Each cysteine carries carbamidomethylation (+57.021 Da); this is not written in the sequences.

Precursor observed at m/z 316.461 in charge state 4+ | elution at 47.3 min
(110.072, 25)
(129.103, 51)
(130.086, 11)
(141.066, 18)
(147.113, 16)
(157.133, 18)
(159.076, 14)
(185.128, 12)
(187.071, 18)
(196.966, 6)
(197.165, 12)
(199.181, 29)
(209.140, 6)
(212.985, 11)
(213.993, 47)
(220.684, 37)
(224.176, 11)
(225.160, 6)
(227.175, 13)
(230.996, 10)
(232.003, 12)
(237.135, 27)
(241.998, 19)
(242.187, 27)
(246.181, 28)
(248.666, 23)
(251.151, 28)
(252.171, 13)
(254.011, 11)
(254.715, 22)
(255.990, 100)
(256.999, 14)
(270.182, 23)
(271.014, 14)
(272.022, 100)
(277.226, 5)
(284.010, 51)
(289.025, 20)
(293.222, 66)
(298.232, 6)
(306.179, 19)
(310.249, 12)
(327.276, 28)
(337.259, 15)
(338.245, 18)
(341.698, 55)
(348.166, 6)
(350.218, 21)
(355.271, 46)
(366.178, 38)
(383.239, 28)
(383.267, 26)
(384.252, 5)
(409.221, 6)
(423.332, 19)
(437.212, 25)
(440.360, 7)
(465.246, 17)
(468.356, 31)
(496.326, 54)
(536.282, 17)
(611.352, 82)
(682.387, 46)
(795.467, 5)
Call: LKLLLADLHVK - 99%
Modified residues: none | Elemental formula: C60H107N15O14 | Share of listed intensity explained: 46% | Bond coverage: 9 of 10 | Measured neutral mass: 1261.815 Da
Assignments: imm(H) = 110.07; y1-18 = 129.10; y1-17 = 130.09; y1 = 147.11; b2-18 = 224.18; b2-17 = 225.16; b2 = 242.19; y2 = 246.18; y4^2 = 248.67; y5^2 = 306.18; a3 = 327.28; b3-18 = 337.26; b3-17 = 338.25; y6^2 = 341.70; int LHV = 350.22; b3 = 355.27; int DLH = 366.18; y3 = 383.24; b7^2 = 384.25; int ADLH = 437.21; a4 = 440.36; int DLHV = 465.25; b4 = 468.36; y4 = 496.33; y5 = 611.35; y6 = 682.39; y7 = 795.47

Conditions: Source organism: Homo sapiens. Proteolysis was carried out with trypsin. The data were collected using HCD fragmentation.